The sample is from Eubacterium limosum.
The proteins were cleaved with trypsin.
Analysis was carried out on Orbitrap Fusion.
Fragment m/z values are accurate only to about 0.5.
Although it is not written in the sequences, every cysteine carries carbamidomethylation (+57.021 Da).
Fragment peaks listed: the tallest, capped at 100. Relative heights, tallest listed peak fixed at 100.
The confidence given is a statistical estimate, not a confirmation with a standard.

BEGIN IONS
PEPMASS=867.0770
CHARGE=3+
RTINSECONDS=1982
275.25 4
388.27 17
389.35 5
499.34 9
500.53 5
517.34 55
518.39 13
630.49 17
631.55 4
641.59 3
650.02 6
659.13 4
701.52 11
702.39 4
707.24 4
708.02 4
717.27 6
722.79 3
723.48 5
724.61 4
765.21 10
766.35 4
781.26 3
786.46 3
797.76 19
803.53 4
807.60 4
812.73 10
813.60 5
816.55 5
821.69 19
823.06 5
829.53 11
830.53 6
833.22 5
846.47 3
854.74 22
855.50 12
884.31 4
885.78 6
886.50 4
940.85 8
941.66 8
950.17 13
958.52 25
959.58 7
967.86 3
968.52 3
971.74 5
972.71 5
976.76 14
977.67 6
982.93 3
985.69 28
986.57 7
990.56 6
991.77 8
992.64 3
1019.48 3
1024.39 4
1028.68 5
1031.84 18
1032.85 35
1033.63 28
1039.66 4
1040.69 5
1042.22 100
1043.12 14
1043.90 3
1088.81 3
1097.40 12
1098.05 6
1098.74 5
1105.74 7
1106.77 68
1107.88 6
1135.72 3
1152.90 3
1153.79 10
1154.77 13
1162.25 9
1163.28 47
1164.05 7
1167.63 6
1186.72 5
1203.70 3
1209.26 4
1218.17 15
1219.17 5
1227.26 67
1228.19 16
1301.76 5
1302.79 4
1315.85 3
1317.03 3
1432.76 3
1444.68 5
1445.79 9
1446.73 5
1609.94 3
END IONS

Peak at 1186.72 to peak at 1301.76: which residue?
The spacing comes out at 115.04. That corresponds to aspartate (D), residue mass 115.03.

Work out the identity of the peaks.
275.25 y2 +QK; 388.27 y3 +I; 517.34 y4 +E; 630.49 y5 +L; 701.52 y6 +A; 829.53 y7 +Q; 958.52 y8 +E; 1186.72 y10 +DI; 1301.76 y11 +D; 1432.76 y12 +M; 816.55 y14²⁺ +AQ; 968.52 b9; 1167.63 b11 +AQ; 650.02 b12²⁺ +M; 765.21 b14²⁺ +DD; 821.69 b15²⁺ +I; 950.17 b17²⁺ +EQ; 985.69 b18²⁺ +A; 1042.22 b19²⁺ +L; 1106.77 b20²⁺ +E; 1163.28 b21²⁺ +I; 1227.26 b22²⁺ +Q; 499.34 y4-H2O; 1032.85 b19-H2O²⁺; 1218.17 b22-H2O²⁺; 976.76 b18-H2O²⁺ or b18-NH3²⁺; 389.35 y3 13C; 518.39 y4 13C; 631.55 y5 13C; 702.39 y6 13C; 830.53 y7 13C; 959.58 y8 13C; 1302.79 y11 13C

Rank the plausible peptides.
- LTHDEGLSDAQMDDIEQALEIQK (very strong)

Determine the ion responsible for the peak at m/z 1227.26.
m/z 1227.26 corresponds to b22²⁺, i.e. the first 22 residues (LTHDEGLSDAQMDDIEQALEIQ), charge 2+.

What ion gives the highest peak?
Peak at m/z 1042.22, assigned b19²⁺: the first 19 residues (LTHDEGLSDAQMDDIEQAL), charge 2+.